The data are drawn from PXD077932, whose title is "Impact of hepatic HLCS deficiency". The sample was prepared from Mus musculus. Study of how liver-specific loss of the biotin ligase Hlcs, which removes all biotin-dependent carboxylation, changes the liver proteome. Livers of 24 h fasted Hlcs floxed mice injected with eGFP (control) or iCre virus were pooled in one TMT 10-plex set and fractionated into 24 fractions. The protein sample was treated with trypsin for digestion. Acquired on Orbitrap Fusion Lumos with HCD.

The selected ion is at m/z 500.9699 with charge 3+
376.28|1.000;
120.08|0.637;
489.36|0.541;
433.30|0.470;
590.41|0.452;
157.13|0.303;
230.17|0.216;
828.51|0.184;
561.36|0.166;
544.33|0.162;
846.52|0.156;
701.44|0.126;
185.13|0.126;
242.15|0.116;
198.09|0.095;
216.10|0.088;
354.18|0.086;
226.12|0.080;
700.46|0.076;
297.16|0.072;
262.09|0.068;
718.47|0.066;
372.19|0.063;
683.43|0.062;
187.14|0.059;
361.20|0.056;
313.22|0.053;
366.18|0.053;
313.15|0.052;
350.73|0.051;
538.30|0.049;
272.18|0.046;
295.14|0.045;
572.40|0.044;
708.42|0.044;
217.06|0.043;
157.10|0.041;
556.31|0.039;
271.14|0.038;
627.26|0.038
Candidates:
  ALGVNTVGAQTLK[TMT6plex] (prob. 99%)
Chemical formula: C63[13C]4H118N17[15N]O20
Calculated monoisotopic mass: 1499.8874 Da
Mass error: +0.3 ppm
Matched intensity: 63%
Bond coverage: 8 of 12
Protein's organism: Mus musculus
Measured neutral mass: 1499.888 Da
Marked peaks:
  376.28 y1+
  489.36 y2+
  590.41 y3+
  718.47 y4+
  846.52 y6+
  185.13 b2+
  242.15 b3+
  556.31 b6+
  572.40 y3-H2O+
  700.46 y4-H2O+
  701.44 y4-NH3+
  350.73 y4-H2O++
  828.51 y6-H2O+
  538.30 b6-H2O+
  157.13 a2+
  157.10 int GV
  198.09 int NT-H2O
  216.10 int NT
  271.14 int GVN
  372.19 int GVNT
  230.17 whole tag